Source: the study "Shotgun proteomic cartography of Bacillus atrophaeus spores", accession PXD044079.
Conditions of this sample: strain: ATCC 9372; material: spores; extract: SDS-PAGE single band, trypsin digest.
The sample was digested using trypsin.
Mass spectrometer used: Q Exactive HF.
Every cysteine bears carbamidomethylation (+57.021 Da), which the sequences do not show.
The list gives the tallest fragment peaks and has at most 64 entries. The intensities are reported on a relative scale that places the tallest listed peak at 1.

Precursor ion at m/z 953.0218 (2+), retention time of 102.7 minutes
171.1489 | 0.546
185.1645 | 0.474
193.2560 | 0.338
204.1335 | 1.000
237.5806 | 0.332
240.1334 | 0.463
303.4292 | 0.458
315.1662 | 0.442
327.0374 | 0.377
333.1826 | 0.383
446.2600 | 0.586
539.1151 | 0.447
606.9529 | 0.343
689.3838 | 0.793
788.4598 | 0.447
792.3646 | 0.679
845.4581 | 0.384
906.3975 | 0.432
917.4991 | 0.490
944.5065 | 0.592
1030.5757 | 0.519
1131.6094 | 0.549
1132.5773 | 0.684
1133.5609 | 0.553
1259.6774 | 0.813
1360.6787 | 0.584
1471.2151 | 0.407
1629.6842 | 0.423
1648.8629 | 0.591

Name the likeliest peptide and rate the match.
KQEFLQTLEVGSVLEGK (0.99)

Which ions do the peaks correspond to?
204.1335 y(2); 240.1334 b(2)-NH3; 315.1662 y(3)-H2O; 333.1826 y(3); 446.2600 y(4); 689.3838 y(7); 788.4598 y(8); 917.4991 y(9); 944.5065 precursor-NH3^2; 1030.5757 y(10); 1131.6094 y(11); 1259.6774 y(12); 1648.8629 y(15)

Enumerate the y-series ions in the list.
y2, y3, y4, y7, y8, y9, y10, y11, y12 and y15.

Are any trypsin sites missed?
Yes: after K1 (1 in all).